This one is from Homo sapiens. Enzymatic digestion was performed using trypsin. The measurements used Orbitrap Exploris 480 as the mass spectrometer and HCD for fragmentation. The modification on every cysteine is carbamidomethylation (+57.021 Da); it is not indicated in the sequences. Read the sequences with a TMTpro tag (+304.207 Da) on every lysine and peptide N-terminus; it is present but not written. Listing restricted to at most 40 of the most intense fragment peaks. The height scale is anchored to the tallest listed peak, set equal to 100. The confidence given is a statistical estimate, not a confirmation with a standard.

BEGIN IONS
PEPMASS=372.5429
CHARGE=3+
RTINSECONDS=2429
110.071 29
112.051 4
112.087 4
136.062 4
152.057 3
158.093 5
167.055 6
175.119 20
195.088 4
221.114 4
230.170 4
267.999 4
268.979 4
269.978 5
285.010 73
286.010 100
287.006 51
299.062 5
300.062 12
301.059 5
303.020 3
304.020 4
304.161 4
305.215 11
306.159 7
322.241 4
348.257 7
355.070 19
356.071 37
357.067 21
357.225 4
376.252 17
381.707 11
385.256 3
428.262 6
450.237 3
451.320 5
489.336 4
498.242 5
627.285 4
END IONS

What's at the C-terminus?
Arginine (R).

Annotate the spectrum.
175.119 y1, 304.161 y2, 221.114 y3++, 498.242 y4, 627.285 y5, 376.252 b1, 489.336 b2, 158.093 y1-NH3, 348.257 a1, 110.071 imm(H), 112.087 imm(R-NH3), 305.215 intact tag

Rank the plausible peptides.
ALEGHER, probability 99%

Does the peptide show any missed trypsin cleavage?
No site was missed.

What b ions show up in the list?
b1 and b2.

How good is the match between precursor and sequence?
+1.2 ppm, based on a calculated m/z of 372.5425.

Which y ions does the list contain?
y1, y2, y3, y4 and y5.